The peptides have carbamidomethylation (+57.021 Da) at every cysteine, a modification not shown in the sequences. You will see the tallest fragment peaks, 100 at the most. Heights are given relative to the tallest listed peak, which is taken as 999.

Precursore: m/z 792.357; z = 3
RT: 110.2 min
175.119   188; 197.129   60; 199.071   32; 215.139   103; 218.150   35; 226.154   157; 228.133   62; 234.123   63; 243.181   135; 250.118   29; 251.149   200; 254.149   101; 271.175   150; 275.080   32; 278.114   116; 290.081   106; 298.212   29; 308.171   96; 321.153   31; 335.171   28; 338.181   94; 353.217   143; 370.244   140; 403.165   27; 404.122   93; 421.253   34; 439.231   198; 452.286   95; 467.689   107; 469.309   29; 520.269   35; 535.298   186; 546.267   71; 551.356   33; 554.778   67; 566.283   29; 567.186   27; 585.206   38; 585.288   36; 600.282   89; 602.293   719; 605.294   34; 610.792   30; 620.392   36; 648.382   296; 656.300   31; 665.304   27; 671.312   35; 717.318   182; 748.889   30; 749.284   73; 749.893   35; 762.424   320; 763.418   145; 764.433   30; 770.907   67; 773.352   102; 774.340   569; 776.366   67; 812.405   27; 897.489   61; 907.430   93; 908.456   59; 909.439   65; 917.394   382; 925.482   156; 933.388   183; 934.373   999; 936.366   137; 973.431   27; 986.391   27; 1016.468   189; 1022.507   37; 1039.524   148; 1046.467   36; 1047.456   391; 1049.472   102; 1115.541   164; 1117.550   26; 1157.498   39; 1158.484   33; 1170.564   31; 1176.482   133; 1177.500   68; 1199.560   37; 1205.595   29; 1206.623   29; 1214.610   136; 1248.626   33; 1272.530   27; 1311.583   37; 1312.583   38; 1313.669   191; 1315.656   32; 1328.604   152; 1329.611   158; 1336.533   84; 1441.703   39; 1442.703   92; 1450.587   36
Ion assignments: 175.12 [y1+] | 338.18 [y2+] | 439.23 [y3+] | 602.29 [y4+] | 717.32 [y5+] | 774.34 [y6+] | 934.37 [y7+] | 467.69 [y7++] | 1047.46 [y8+] | 1336.53 [y10+] | 251.15 [b2+] | 308.17 [b3+] | 421.25 [b4+] | 535.30 [b5+] | 648.38 [b6+] | 762.42 [b7+] | 925.48 [b8+] | 1039.52 [b9+] | 520.27 [b9++] | 1199.56 [b10+] | 600.28 [b10++] | 1328.60 [b11+] | 1441.70 [b12+] | 321.15 [y2-NH3+] | 1158.48 [y9-H2O+] | 908.46 [b8-NH3+] | 1022.51 [b9-NH3+] | 1311.58 [b11-NH3+] | 656.30 [b11-NH3++] | 897.49 [a8+] | 228.13 [int. LN] | 250.12 [int. NY-CO] | 275.08 [int. NC] | 278.11 [int. NY] | 290.08 [int. CE] | 403.17 [int. CEI] | 404.12 [int. NCE] | 567.19 [int. YNCE] | 1312.58 [b11-NH3+ M+1] | 1329.61 [b11+ M+1]
Candidate peptides:
* LHGLNINYNCEICGN(deam)YTYR (confident)
Modified residues: deamidation on N15; Formula: C102H151N29O33S2; Calculated mass: 2374.0471 Da; Bond coverage: 17 of 18; Protein's organism: Homo sapiens; Neutral mass: 2374.049 Da; Order taken from the database: L1-H2

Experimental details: This sample is of Homo sapiens origin. Sample details: strain: LoVo. Proteolytic enzyme: trypsin. Acquired with HCD fragmentation.